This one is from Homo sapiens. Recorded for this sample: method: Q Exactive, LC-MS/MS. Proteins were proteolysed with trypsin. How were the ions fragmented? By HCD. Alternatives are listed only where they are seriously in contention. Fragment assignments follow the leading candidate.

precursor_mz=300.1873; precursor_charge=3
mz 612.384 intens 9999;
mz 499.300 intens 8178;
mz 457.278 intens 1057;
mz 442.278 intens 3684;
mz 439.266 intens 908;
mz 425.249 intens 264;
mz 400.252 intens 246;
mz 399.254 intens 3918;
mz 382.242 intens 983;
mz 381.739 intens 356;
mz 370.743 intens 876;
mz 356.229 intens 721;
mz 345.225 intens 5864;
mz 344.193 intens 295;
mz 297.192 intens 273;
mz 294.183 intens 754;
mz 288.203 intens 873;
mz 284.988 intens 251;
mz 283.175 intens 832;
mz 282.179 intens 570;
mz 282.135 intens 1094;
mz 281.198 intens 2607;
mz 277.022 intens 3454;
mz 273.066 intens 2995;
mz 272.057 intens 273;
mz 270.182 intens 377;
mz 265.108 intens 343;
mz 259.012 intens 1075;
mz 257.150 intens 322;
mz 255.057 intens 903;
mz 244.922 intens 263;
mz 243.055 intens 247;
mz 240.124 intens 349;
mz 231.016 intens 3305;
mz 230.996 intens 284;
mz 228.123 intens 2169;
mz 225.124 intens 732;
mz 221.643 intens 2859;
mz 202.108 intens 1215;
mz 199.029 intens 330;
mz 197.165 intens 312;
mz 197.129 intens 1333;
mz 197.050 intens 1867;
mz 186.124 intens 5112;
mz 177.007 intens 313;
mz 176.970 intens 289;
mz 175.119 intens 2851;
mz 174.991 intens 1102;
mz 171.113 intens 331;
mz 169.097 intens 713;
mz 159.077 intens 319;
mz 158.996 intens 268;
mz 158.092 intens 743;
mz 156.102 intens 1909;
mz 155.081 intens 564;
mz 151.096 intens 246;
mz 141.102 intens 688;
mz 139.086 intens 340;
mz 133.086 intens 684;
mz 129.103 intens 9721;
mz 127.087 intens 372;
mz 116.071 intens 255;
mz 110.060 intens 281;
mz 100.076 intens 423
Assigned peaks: 175.119 [y1]; 288.203 [y2]; 345.225 [y3]; 442.278 [y4]; 221.643 [y4++]; 499.300 [y5]; 612.384 [y6]; 370.743 [y7++]; 399.254 [y8++]; 159.077 [b2]; 400.252 [b4]; 457.278 [b5]; 158.092 [y1-NH3]; 425.249 [y4-NH3]; 382.242 [b4-H2O]; 439.266 [b5-H2O]; 294.183 [prec-H2O+++]; 127.087 [internal GP-CO]; 155.081 [internal GP]; 171.113 [internal LG]; 186.124 [internal GK]; 356.229 [internal GKLG]
Sequence: TGKLGPGLR
Conf.: 99%
Other possibilities: -
Modifications: none
Monoisotopic mass: 897.5396 Da
Error: +0.5 ppm
Matched intensity: 53%
Bond coverage: 8 of 8
Organism: Homo sapiens
Precursor neutral mass: 897.540 Da